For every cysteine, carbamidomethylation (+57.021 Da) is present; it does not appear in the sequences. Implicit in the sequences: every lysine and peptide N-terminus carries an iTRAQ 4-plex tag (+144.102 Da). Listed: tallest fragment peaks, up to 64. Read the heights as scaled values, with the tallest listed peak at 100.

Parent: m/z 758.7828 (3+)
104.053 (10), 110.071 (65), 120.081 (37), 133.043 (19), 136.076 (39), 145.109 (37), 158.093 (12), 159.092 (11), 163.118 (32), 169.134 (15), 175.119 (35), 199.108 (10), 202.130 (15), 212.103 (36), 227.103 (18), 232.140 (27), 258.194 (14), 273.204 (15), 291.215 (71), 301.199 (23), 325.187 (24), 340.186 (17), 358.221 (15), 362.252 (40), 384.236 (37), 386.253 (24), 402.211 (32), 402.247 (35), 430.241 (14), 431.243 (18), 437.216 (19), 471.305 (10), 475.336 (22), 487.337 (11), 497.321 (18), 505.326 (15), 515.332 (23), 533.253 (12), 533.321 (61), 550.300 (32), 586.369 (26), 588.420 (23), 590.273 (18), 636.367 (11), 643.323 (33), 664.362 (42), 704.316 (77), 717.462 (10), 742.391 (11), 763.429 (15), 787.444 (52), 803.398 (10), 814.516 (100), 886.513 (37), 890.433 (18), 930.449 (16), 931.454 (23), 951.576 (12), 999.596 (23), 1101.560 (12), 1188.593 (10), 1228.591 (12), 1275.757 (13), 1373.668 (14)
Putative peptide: GVTIASGGVLPNIHPELLAK [99%]
Modifications: only the fixed ones
Elemental formula: C98[13C]6H176N26[15N]2O28
Monoisotopic mass: 2273.3351 Da
Error: -3.7 ppm
Bonds covered: 15 of 19
Taxon: Mus musculus
Fragment annotation:
291.215	y1
362.252	y2
475.336	y3
588.420	y4
717.462	y5
814.516	y6
951.576	y7
1275.757	y10
202.130	b1
301.199	b2
402.247	b3
515.332	b4
586.369	b5
787.444	b8
886.513	b9
999.596	b10
384.236	b3-18
497.321	b4-18
273.204	a2
487.337	a4
199.108	int(PE-28)
212.103	int(PN)
227.103	int(PE)
325.187	int(LPN)
340.186	int(PEL)
110.071	immonium H
145.109	tag ion

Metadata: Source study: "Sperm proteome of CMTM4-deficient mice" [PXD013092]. The biological source of the sample is Mus musculus. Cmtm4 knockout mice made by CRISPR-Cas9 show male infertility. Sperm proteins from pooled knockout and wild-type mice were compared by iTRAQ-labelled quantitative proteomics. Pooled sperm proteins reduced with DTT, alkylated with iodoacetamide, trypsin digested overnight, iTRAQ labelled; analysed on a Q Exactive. Experimental condition: material: sperm; itraq mix: Cmtm4 knockout and wild type. Peptides were generated by digestion with trypsin. Analysis was carried out on Q Exactive.